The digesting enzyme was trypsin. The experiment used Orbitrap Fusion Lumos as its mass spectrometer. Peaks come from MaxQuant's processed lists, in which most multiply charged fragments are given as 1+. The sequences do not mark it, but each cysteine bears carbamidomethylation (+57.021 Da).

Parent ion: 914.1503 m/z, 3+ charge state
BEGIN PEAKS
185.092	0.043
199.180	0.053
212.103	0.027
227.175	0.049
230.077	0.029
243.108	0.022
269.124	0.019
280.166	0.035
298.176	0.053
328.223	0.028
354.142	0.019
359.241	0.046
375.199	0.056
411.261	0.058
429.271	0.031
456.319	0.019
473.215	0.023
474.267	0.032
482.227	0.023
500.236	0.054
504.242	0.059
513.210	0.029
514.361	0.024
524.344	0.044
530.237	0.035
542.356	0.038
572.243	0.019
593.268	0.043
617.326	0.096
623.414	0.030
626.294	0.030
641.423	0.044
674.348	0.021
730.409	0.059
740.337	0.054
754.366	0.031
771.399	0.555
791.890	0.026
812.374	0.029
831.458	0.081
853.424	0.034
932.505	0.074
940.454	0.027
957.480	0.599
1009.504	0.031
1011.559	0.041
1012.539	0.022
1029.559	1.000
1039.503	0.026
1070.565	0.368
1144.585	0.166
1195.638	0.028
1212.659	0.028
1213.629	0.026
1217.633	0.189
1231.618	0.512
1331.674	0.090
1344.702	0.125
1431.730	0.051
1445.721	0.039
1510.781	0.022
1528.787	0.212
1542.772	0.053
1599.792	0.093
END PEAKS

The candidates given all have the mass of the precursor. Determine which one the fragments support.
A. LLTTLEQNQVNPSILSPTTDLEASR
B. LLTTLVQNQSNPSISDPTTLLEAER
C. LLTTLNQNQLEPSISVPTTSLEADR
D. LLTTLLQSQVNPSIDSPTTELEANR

Answer: B, LLTTLVQNQSNPSISDPTTLLEAER.

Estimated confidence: 99%
Interpreted peaks: 1029.559 [y9]; 1231.618 [y11]; 1528.787 [y14]; 1144.585 [y10]; 1344.702 [y12]; 617.326 [y5]; 831.458 [y7]; 932.505 [y8]; 504.242 [y4]; 730.409 [y6]; 411.261 [b4-H2O]; 375.199 [y3]; 500.236 [internal-PSISD]; 298.176 [internal-PSI]; 199.180 [a2]; 1431.730 [y13]; 227.175 [b2]; 524.344 [b5-H2O]; 641.423 [b6]; 185.092 [internal-PS]; 542.356 [b5]; 280.166 [internal-PSI-H2O]; 429.271 [b4]; 623.414 [b6-H2O]; 1195.638 [b11-NH3]; 1212.659 [b11]; 328.223 [b3]; 212.103 [internal-NP]; 514.361 [a5]; 1012.539 [y9-NH3]; 1510.781 [y14-H2O]; 243.108 [internal-QN]